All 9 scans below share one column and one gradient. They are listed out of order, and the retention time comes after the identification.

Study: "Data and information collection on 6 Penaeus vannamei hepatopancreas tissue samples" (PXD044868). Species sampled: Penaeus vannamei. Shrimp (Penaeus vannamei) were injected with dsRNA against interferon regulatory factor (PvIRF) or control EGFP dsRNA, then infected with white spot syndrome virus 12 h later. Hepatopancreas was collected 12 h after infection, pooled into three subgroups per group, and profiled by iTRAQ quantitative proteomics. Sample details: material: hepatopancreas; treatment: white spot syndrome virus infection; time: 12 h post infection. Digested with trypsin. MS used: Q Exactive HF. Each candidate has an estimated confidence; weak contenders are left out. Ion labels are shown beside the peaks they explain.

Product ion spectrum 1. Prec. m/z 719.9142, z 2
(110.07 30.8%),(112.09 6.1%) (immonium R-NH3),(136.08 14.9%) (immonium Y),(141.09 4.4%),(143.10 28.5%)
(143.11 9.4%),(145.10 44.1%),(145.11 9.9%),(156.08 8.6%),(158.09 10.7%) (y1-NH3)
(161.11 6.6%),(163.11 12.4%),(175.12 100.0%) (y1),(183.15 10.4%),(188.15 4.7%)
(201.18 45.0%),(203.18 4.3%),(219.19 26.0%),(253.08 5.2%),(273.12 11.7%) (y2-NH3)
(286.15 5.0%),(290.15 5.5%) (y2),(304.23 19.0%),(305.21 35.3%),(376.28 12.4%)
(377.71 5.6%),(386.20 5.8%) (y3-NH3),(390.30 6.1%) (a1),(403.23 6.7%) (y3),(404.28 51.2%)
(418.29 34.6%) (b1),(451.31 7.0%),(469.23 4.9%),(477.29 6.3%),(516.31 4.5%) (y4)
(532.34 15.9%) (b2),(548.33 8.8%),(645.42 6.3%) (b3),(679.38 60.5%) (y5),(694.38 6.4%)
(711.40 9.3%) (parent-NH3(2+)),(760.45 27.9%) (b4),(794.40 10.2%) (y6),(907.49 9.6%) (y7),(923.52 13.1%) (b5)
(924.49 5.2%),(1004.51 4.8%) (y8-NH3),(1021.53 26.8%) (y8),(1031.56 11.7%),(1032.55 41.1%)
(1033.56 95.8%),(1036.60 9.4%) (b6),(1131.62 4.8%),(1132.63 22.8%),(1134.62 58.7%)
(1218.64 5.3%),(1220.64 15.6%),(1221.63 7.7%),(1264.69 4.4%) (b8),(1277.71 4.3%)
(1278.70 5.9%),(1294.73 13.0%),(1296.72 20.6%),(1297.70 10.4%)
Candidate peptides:
1. [+304.2054]-LNLDYLLDR (99%)
Elution time: 53.3 minutes

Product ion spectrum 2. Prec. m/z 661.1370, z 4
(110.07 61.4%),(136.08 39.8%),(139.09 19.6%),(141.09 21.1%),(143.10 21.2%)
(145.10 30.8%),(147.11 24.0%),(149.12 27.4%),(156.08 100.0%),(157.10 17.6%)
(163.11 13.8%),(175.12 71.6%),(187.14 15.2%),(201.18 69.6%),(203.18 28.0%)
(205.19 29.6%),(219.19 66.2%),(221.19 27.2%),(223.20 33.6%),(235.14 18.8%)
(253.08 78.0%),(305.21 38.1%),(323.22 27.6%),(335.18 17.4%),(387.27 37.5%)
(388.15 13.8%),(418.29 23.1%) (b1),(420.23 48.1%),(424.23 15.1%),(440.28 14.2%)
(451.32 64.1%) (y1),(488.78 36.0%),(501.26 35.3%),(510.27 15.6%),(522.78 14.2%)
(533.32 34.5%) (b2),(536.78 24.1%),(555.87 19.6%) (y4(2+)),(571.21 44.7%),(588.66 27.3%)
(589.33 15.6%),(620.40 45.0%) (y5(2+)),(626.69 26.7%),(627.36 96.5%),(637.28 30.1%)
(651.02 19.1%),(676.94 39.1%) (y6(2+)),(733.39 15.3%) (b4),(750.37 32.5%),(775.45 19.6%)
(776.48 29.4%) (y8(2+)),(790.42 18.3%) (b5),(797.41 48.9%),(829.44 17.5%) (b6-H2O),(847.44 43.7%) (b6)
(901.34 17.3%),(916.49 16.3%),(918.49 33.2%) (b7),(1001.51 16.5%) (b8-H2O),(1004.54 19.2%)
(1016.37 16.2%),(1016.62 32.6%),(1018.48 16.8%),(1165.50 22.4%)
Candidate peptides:
1. [+304.2054]-LDEAGGATAAQIEINK[+304.2054]K[+304.2054] (99%)
Elution time: 36.6 minutes

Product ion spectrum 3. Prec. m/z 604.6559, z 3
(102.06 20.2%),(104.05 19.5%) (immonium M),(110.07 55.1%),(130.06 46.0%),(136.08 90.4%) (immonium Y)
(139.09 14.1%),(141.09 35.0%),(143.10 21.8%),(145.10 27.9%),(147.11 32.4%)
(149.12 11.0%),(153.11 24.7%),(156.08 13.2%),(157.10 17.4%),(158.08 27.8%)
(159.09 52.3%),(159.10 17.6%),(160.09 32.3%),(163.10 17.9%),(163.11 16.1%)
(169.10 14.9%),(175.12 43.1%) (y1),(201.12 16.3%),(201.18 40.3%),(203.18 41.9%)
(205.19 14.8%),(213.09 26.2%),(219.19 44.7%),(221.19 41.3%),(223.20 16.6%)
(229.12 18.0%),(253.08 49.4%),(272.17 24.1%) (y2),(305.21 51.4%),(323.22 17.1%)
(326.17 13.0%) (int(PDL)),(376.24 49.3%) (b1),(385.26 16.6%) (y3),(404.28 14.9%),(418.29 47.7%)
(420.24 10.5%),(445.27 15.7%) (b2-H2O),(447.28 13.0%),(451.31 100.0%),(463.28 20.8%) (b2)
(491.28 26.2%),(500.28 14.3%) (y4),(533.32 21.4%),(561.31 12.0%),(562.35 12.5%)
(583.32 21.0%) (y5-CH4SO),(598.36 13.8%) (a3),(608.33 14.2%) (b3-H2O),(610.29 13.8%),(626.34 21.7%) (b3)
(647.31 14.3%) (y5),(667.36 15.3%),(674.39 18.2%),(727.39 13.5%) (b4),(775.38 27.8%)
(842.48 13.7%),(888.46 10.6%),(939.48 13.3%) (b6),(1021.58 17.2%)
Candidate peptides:
1. [+304.2054]-ASYTPDLLM[+15.9949]DLPR (99%)
Elution time: 50.7 minutes

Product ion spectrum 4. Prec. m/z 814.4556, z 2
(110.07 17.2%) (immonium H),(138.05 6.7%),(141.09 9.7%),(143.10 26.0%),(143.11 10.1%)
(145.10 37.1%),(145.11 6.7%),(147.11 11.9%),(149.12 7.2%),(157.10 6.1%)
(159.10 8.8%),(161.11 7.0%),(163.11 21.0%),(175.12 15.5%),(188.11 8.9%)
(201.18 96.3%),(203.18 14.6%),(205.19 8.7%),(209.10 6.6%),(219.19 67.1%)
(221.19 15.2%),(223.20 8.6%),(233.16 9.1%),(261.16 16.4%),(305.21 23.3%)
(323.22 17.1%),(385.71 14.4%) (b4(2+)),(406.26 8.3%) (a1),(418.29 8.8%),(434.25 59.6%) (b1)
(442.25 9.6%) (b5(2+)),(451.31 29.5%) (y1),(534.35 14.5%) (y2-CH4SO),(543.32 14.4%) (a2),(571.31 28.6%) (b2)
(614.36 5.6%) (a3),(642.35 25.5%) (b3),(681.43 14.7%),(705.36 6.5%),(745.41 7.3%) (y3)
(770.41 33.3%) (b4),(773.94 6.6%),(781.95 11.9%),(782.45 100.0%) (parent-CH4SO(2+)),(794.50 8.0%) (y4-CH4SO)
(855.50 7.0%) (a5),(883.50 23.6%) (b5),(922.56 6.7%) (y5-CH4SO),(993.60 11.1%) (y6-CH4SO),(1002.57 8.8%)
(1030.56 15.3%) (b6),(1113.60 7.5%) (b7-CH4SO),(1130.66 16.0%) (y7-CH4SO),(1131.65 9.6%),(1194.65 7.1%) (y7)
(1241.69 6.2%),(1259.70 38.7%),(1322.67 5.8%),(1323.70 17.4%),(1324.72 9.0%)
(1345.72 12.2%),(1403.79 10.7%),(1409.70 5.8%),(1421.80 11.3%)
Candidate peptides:
1. [+304.2054]-EHAQIFM[+15.9949]K[+304.2054] (99%)
Elution time: 27.7 minutes

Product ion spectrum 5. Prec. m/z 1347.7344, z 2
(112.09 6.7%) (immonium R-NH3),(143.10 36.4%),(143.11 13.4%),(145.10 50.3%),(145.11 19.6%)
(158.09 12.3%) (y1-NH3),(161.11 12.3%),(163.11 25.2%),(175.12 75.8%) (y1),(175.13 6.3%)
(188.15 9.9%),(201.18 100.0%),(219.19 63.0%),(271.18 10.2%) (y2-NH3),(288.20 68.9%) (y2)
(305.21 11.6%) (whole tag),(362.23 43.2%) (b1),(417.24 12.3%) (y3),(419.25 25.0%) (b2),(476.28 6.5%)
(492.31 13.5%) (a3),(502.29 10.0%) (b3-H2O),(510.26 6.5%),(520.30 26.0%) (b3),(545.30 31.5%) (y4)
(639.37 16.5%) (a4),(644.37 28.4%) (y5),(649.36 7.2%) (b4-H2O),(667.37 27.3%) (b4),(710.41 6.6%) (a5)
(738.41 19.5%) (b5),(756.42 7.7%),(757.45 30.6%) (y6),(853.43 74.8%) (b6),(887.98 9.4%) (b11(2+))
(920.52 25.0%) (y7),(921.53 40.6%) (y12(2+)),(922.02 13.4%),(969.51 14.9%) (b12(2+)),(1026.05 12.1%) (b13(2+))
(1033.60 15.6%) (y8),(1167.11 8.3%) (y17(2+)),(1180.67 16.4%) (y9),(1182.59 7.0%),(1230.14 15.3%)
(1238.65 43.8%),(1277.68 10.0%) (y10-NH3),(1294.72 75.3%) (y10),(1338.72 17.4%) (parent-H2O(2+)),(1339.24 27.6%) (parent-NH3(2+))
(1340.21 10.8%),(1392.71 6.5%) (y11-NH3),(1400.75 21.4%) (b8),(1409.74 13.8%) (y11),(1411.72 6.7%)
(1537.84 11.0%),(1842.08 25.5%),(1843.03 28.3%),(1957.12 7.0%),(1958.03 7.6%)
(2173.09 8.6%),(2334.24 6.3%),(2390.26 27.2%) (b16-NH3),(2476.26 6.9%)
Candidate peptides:
1. [+304.2054]-GGTFADK[+304.2054]DNFLYLVQELR (99%)
Elution time: 55.0 minutes

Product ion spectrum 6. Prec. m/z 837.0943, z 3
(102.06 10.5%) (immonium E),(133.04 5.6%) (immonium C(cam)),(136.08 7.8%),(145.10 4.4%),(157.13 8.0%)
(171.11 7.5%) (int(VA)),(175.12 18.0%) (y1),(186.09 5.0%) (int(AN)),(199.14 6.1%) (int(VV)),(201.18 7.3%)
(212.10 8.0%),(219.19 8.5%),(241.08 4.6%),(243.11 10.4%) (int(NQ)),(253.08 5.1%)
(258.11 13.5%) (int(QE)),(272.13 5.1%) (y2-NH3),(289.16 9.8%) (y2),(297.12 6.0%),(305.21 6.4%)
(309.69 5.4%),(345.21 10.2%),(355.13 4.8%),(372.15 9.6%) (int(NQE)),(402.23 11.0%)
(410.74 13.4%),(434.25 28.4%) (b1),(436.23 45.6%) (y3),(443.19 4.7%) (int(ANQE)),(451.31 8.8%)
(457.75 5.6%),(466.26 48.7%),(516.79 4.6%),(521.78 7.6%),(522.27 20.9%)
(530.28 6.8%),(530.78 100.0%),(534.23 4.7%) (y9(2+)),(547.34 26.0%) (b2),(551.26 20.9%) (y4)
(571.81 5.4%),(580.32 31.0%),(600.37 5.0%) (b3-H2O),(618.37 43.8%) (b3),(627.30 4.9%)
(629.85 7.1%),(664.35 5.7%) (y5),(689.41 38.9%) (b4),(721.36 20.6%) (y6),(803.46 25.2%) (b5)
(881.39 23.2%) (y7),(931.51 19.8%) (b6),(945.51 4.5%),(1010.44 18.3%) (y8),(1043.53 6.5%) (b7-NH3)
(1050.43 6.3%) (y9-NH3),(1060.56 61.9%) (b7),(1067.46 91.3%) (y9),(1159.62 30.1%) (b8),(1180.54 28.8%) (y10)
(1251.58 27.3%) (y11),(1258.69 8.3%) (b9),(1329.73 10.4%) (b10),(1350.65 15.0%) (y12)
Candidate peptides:
1. [+304.2054]-ELAANQEVVAIGEC[+57.0215]GLDFNR (99%)
Elution time: 51.5 minutes

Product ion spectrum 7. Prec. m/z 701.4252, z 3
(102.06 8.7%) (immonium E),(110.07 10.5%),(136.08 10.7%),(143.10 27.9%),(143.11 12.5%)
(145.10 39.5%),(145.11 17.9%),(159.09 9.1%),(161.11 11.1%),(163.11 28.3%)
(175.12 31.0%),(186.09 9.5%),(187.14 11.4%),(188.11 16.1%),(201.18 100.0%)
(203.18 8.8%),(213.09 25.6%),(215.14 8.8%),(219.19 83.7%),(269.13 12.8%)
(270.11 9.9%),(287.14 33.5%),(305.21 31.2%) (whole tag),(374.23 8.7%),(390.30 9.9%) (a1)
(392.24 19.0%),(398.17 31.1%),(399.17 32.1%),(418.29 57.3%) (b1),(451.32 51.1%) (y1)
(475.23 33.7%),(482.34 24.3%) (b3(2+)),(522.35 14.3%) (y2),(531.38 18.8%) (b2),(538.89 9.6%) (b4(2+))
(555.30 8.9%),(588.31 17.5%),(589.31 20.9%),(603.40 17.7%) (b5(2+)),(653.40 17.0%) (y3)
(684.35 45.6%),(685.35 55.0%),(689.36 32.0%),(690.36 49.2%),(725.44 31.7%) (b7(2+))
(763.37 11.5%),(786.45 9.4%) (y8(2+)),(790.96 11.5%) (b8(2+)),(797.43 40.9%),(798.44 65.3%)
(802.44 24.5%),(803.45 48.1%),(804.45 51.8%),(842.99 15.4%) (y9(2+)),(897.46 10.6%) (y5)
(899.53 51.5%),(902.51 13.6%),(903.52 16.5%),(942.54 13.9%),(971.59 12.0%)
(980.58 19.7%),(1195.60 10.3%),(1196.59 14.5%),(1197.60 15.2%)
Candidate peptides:
1. [+304.2054]-IIK[+304.2054]LEEDMAK[+304.2054] (99%)
Elution time: 46.4 minutes

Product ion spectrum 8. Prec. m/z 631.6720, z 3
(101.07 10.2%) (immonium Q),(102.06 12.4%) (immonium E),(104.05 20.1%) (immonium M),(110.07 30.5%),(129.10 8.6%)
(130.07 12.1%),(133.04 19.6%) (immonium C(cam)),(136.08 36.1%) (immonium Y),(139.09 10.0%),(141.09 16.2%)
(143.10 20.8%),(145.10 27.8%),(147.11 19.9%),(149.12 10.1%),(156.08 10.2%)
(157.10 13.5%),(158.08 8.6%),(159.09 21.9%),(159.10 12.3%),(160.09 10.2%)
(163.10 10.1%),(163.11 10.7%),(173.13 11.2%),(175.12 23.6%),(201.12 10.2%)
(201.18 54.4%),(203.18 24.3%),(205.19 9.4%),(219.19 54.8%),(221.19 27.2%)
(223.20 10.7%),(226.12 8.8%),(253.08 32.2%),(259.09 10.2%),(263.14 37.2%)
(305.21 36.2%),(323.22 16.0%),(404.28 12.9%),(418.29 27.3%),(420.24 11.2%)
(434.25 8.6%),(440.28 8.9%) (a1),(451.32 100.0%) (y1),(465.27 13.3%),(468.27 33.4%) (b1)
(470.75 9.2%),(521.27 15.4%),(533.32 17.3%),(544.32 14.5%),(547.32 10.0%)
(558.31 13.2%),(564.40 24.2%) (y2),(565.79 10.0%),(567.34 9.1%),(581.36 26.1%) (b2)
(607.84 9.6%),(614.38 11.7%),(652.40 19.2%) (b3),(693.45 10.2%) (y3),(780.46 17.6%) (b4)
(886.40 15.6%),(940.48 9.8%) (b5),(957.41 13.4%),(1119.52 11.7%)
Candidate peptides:
1. [+304.2054]-YIAQC[+57.0215]MEEIK[+304.2054] (99%)
Elution time: 45.6 minutes

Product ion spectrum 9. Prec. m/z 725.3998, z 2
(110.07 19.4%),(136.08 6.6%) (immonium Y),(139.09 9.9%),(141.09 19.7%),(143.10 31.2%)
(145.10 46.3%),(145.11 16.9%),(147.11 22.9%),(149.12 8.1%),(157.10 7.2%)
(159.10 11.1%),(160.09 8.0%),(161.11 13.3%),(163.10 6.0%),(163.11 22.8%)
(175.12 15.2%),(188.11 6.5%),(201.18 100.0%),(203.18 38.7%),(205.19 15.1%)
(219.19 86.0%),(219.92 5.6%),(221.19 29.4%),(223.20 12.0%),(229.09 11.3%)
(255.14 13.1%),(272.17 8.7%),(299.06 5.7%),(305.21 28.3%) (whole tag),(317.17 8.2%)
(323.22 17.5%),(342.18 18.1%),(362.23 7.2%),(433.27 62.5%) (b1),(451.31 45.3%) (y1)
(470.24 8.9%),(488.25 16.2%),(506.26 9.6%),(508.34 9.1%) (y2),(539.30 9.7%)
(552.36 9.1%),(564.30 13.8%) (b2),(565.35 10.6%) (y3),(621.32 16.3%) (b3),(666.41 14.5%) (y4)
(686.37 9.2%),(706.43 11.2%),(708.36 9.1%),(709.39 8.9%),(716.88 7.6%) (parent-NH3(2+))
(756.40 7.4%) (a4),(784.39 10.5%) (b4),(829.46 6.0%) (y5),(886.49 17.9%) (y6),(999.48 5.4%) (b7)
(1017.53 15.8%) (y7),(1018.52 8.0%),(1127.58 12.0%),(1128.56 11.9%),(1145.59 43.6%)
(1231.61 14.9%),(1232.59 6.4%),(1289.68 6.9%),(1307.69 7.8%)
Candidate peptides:
1. [+304.2054]-QMGYTGGK[+304.2054] (99%)
Elution time: 23.9 minutes